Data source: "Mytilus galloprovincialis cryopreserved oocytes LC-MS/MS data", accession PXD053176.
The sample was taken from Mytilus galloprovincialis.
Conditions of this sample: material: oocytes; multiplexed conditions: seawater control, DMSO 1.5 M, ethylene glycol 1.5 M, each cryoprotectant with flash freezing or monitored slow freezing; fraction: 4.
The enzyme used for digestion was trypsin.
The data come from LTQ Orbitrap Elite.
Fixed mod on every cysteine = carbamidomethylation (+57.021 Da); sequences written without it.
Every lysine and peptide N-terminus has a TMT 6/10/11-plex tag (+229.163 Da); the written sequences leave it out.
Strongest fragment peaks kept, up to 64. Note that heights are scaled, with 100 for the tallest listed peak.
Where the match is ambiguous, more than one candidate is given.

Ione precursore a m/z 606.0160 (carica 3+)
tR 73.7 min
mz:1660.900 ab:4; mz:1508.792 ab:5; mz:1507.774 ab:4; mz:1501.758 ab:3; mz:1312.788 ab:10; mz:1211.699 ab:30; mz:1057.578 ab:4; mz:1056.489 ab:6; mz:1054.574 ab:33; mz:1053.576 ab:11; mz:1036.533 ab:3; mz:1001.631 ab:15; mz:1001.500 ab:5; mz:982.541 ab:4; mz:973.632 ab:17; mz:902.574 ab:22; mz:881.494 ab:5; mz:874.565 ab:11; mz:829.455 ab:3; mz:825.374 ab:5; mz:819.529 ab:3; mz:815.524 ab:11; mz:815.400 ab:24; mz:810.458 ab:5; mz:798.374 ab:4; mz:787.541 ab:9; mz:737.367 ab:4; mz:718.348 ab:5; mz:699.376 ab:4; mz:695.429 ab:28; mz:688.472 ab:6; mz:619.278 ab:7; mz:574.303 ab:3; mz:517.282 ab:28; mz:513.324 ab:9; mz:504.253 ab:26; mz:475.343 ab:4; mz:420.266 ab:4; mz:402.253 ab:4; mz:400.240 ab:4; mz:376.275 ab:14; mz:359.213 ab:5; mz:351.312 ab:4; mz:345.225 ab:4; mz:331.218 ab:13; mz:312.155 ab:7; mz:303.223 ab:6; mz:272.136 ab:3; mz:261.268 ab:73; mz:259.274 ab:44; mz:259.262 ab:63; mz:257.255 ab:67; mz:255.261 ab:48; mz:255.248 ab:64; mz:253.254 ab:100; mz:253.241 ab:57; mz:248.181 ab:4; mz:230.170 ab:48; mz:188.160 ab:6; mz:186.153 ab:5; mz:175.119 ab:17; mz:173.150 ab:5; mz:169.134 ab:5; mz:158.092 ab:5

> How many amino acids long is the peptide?
The peptide has 12 residues.

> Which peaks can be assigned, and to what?
| m/z | ion |
|---|---|
| 175.119 | y(1) +R |
| 504.253 | y(4) +TNN |
| 619.278 | y(5) +D |
| 718.348 | y(6) +V |
| 815.400 | y(7) +P |
| 1001.500 | y(9) +SV |
| 359.213 | b(1) +E |
| 902.574 | b(4) +KVS |
| 1001.631 | b(5) +V |
| 1312.788 | b(8) +PVD |
| 158.092 | y(1)-NH3 |
| 272.136 | y(2)-NH3 |
| 798.374 | y(7)-NH3 |
| 331.218 | a(1) |
| 688.472 | a(2) |
| 787.541 | a(3) |
| 230.170 | intact tag |

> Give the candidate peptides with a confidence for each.
EKVSVPVDTNNR (prob. 99%)

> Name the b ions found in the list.
b1, b4, b5 and b8.

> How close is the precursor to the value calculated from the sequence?
theoretical_mz=606.0158; error=+0.3 ppm.

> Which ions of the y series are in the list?
y1, y4, y5, y6, y7 and y9.